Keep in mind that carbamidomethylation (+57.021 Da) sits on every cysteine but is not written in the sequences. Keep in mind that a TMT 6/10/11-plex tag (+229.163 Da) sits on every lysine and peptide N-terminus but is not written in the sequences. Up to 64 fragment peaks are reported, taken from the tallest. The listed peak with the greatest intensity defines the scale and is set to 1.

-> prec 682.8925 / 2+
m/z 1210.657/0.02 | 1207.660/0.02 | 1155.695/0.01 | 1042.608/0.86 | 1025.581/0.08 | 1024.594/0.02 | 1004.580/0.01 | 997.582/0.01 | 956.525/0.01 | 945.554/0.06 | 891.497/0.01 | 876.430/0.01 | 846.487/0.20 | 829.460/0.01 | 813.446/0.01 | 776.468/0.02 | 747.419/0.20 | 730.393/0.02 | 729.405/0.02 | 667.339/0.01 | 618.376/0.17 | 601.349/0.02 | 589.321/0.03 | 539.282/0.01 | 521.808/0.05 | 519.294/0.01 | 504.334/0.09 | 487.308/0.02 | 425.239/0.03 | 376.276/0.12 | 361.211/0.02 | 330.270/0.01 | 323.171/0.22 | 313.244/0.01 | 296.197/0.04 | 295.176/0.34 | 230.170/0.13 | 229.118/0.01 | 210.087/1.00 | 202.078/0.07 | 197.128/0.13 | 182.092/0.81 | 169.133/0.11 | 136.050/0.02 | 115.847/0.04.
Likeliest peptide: MIDEGTIK
Confidence in the match: possible, 45%
Competing matches: MIDTGEIK, unlikely, 20%
Identified fragments under the best match: 230.170: cleaved tag, 376.276: y1, 589.321: b3, 361.211: b1, 776.468: y5, 876.430: b6, 891.497: y6, 1004.580: y7

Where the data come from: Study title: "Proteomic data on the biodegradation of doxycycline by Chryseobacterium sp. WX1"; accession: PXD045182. The sample under study is from Chryseobacterium sp. P567. Cells lysed in 8 M urea/1% SDS with sonication, BCA quantified, reduced, alkylated, digested; peptides TMT-labelled, pooled, fractionated by high-pH C18 UPLC; fractions analysed on Orbitrap Exploris 480. Sample details: strain: WX1; material: cells; time: 24 h; medium: doxycycline degradation medium. Proteolysis was carried out with trypsin. Spectra from Orbitrap Exploris 480, fragmentation method HCD.